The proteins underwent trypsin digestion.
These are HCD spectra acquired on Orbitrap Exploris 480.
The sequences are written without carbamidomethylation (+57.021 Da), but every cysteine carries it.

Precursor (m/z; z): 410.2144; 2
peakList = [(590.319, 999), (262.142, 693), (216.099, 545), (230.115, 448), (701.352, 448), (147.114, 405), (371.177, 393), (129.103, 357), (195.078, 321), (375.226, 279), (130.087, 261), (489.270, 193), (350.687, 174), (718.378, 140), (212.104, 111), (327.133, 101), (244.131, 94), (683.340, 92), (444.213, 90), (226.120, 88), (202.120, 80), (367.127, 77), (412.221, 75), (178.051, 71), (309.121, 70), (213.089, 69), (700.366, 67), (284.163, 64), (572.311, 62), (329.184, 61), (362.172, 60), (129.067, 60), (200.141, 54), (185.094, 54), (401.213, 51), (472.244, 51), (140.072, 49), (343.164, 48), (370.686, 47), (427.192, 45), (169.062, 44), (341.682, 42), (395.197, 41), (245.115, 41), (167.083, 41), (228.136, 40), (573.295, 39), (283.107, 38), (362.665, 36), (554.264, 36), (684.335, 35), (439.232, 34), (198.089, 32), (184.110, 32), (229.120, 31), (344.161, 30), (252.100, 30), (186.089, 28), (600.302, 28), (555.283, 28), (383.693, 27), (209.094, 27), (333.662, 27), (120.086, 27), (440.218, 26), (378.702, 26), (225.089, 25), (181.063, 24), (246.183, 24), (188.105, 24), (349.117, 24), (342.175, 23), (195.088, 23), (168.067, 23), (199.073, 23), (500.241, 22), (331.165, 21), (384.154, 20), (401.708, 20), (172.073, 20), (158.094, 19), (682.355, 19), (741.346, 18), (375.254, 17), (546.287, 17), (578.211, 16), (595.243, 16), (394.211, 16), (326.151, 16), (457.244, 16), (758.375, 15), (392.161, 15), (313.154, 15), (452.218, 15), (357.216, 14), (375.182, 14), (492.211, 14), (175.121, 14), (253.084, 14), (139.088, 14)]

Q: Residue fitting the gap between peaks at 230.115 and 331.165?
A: Difference 101.050, in line with threonine (T) (residue mass 101.048).

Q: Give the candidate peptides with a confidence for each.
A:
- TQTNIDK - 99%

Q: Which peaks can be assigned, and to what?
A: 590.319 [y5], 262.142 [y2], 216.099 [TN internal], 230.115 [b2], 701.352 [y6-NH3], 147.114 [y1], 129.103 [y1-H2O], 375.226 [y3], 130.087 [y1-NH3], 489.270 [y4], 350.687 [y6-H2O²⁺], 718.378 [y6], 212.104 [b2-H2O], 244.131 [y2-H2O], 444.213 [TNID internal], 202.120 [a2], 213.089 [b2-NH3], 700.366 [y6-H2O], 572.311 [y5-H2O], 329.184 [TNI internal], 200.141 [NI-CO internal], 401.213 [precursor-H2O²⁺], 472.244 [y4-NH3], 343.164 [NID internal], 427.192 [b4-H2O], 245.115 [y2-NH3], 228.136 [NI internal], 573.295 [y5-NH3], 198.089 [TN-H2O internal], 229.120 [ID internal], 344.161 [QTN internal], 188.105 [TN-CO internal], 331.165 [b3], 401.708 [precursor-NH3²⁺], 326.151 [QTN-H2O internal], 457.244 [QTNI internal], 313.154 [b3-H2O], 357.216 [y3-H2O]

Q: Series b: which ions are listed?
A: b2 and b3.

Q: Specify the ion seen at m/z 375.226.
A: Ion: y3. m/z: 375.226. Corresponds to the last 3 residues (IDK), charge 1+.

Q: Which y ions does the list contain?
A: y1, y2, y3, y4, y5 and y6.

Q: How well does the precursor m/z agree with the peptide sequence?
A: Theoretical m/z = 410.2140, thus error = +1.0 ppm.